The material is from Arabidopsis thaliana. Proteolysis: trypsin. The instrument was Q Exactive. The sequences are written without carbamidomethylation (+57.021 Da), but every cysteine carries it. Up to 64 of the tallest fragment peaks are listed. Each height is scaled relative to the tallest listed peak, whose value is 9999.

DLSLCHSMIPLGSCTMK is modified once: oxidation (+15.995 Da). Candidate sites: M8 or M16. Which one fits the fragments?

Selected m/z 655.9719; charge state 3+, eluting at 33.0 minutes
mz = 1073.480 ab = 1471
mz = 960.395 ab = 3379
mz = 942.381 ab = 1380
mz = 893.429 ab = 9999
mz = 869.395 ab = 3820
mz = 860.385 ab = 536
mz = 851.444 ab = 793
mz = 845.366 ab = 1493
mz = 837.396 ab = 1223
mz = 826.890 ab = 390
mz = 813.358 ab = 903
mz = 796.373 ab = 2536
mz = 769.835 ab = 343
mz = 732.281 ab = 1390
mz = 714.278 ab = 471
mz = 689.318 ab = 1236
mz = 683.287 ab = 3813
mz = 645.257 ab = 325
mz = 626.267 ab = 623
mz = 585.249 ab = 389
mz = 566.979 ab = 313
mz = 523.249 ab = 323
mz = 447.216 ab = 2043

Site = M8; peptide = DLSLCHSM[Oxidation]IPLGSCTMK. Putting the modification on M8 matches y6 at 683.287, y8 at 893.429 and b8 at 960.395; putting it on M16 does not.

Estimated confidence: 99%
Peak annotations:
626.267 → y5
683.287 → y6
796.373 → y7
893.429 → y8
447.216 → y8++
689.318 → y12++
869.395 → y15++
813.358 → b7
960.395 → b8
1073.480 → b9
837.396 → y15-CH4SO++
860.385 → y15-H2O++
942.381 → b8-H2O